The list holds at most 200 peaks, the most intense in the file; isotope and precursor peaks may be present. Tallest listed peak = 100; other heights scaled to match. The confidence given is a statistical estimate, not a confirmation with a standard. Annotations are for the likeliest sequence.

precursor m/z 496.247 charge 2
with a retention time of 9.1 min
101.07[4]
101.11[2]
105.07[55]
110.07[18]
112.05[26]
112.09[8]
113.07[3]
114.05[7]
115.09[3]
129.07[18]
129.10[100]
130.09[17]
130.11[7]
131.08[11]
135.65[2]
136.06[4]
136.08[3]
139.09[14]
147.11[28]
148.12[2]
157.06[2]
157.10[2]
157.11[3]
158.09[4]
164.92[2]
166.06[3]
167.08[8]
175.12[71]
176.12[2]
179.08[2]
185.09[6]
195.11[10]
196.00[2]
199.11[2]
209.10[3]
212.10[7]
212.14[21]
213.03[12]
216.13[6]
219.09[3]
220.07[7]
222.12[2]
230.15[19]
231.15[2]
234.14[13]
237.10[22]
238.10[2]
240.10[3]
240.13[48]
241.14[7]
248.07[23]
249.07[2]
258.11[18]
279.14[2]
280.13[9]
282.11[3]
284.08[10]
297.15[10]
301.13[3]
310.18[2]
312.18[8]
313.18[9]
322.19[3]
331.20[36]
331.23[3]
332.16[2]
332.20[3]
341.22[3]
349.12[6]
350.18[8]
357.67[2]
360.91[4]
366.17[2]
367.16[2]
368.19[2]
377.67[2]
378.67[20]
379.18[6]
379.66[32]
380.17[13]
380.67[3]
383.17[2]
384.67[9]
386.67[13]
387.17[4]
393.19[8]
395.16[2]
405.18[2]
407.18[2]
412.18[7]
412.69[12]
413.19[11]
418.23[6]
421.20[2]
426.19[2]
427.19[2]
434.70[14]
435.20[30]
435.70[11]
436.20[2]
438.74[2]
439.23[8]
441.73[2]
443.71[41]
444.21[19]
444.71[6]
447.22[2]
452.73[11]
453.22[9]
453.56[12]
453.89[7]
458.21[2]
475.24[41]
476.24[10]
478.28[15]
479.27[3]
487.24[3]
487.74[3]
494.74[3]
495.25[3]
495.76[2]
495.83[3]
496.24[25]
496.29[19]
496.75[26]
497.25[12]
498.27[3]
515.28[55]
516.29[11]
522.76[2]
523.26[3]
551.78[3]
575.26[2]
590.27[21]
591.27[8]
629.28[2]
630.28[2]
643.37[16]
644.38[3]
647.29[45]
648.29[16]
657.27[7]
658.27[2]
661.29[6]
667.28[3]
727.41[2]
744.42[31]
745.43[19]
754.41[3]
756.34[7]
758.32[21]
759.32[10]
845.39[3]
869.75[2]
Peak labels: 101.11 is K immonium, 129.10 is y1-H2O, 130.09 is y1-NH3, 130.11 is y1-H2O M+1, 147.11 is y1, 148.12 is y1 M+1, 216.13 is y2-H2O, 220.07 is a2, 234.14 is y2, 248.07 is b2, 249.07 is b2 M+1, 313.18 is y3-H2O, 322.19 is y6++, 331.20 is y3, 332.20 is y3 M+1, 349.12 is b3, 418.23 is y4, 452.73 is y8++, 487.24 is precursor-H2O++, 487.74 is precursor-H2O++ M+1, 496.24 is precursor++, 496.75 is precursor++ M+1, 515.28 is y5, 516.29 is y5 M+1, 643.37 is y6, 644.38 is y6 M+1, 661.29 is b6, 744.42 is y7, 745.43 is y7 M+1, 845.39 is b8
Putative peptide: SC(cam)TKPSPSK
Assignment confidence: 99%
Molecular formula: C40H70N12O15S
Calculated monoisotopic mass: 990.4804 Da
Intensity explained: 30%
Backbone bonds with an ion: 8 of 8
From protein: Anillin (ANLN, Q9NQW6)
Position in protein: 60-68
Observed mass: 990.479 Da
Order not fixed by the main ion series: none

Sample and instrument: The sample originates from Homo sapiens. Precursor fragmentation: HCD.